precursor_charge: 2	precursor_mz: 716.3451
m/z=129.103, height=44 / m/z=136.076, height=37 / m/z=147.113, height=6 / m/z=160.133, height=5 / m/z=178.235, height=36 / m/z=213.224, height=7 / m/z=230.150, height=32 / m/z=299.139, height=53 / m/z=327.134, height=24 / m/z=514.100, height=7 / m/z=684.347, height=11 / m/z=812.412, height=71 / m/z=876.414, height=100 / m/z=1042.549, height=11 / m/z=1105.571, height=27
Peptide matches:
1. YYTKPENEM[+15.9949]LK - very likely
Modifications: oxidation on M9
Molecular formula: C64H98N14O21S
Calculated mass: 1430.6752 Da
Error: +0.3 ppm
Matched intensity: 86%
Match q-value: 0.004
Measured neutral mass: 1430.676 Da
Order not shown by the fragments: T3-K4, P5-L10
Ions assigned:
129.103 y1-H2O
136.076 immonium Y
147.113 y1
230.150 int(TK)
299.139 a2
327.134 b2
684.347 precursor-CH4SO++
812.412 y7-CH4SO
876.414 y7
1105.571 y9

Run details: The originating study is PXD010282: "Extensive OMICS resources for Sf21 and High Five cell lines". The study's record names Spodoptera frugiperda and Trichoplusia ni. Recorded for this sample: strain: High Five; material: cells; extract: tryptic peptides, high pH reversed-phase prefractionated; method: MaxQuant Andromeda peak list, HCD FTMS. The sample was digested using trypsin. Charge deconvolution was applied to those fragments whose charge was readable.